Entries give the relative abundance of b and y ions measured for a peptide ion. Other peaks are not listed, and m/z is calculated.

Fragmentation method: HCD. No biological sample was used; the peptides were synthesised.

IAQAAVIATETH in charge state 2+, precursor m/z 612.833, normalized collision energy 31
156.077 443 y(1)+
185.128 421 b(2)+
257.124 503 y(2)+
313.187 827 b(3)+
336.172 17 y(6)++
384.224 287 b(4)+
385.706 12 y(7)++
386.167 200 y(3)+
455.261 287 b(5)+
487.215 458 y(4)+
520.772 76 y(10)++
554.330 195 b(6)+
556.291 20 y(11)++
558.252 832 y(5)+
667.414 24 b(7)+
671.336 999 y(6)+
738.451 9 b(8)+
770.404 606 y(7)+
841.441 613 y(8)+
912.479 556 y(9)+
1040.537 96 y(10)+
1111.574 101 y(11)+

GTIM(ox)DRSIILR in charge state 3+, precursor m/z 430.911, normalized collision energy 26
159.076 84 b(2)+
175.119 27 y(1)+
201.147 5 y(3)++
272.160 5 b(3)+
288.203 28 y(2)+
345.666 4 b(6)++
379.256 43 y(6)++
389.182 3 b(7)++
401.287 94 y(3)+
436.769 127 y(7)++
510.287 699 y(8)++
514.371 12 y(4)+
558.808 9 b(10)++
566.829 999 y(9)++
601.403 19 y(5)+
617.353 10 y(10)++
690.324 3 b(6)+
777.356 10 b(7)+
890.440 6 b(8)+

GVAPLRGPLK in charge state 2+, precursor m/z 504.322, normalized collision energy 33
147.113 999 y(1)+
157.097 391 b(2)+
228.134 85 b(3)+
285.690 60 y(5)++
390.758 503 y(7)++
414.271 37 y(4)+
426.277 429 y(8)++
570.372 184 y(5)+
651.394 34 b(7)+
683.456 59 y(6)+
780.509 736 y(7)+
851.546 350 y(8)+
861.531 132 b(9)+

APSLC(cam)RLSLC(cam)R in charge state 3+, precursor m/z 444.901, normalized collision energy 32
169.097 38 b(2)+
175.119 94 y(1)+
335.150 12 y(2)+
402.729 15 y(6)++
448.234 12 y(3)+
482.744 78 y(7)++
535.266 34 y(4)+
539.286 198 y(8)++
582.802 999 y(9)++
631.329 237 y(10)++
648.350 35 y(5)+

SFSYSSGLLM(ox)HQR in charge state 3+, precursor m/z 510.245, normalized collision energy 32
175.119 340 y(1)+
235.108 644 b(2)+
294.140 37 y(4)++
303.178 348 y(2)+
322.140 124 b(3)+
350.682 76 y(5)++
407.224 62 y(6)++
435.734 194 y(7)++
440.236 365 y(3)+
479.250 367 y(8)++
522.766 803 y(9)++
587.272 388 y(4)+
604.298 385 y(10)++
647.814 999 y(11)++
700.356 374 y(5)+
721.348 47 y(12)++
813.440 89 y(6)+
870.461 236 y(7)+
957.493 212 y(8)+
1044.526 358 y(9)+

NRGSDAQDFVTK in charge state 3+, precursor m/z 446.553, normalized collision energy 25
147.113 126 y(1)+
164.590 3 b(3)++
208.106 9 b(4)++
247.652 21 y(4)++
248.160 311 y(2)+
265.620 105 b(5)++
271.151 60 b(2)+
301.138 220 b(6)++
305.166 16 y(5)++
328.173 27 b(3)+
347.229 189 y(3)+
365.167 53 b(7)++
369.195 64 y(6)++
404.714 25 y(7)++
415.205 126 b(4)+
422.681 68 b(8)++
494.297 274 y(4)+
496.215 14 b(9)++
530.232 999 b(5)+
545.749 6 b(10)++
601.269 532 b(6)+
609.324 883 y(5)+
729.327 50 b(7)+
737.383 294 y(6)+
808.420 34 y(7)+
844.354 89 b(8)+
923.447 8 y(8)+
991.423 28 b(9)+

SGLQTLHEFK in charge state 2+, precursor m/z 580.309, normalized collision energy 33
145.061 135 b(2)+
147.113 498 y(1)+
258.145 500 b(3)+
294.181 605 y(2)+
337.187 24 y(5)++
386.203 125 b(4)+
423.224 290 y(3)+
433.722 52 b(8)++
451.740 178 y(7)++
487.251 102 b(5)+
508.282 350 y(8)++
536.793 318 y(9)++
560.283 607 y(4)+
600.335 89 b(6)+
673.367 375 y(5)+
737.394 159 b(7)+
774.414 999 y(6)+
866.437 228 b(8)+
902.473 538 y(7)+
1013.505 102 b(9)+
1015.557 69 y(8)+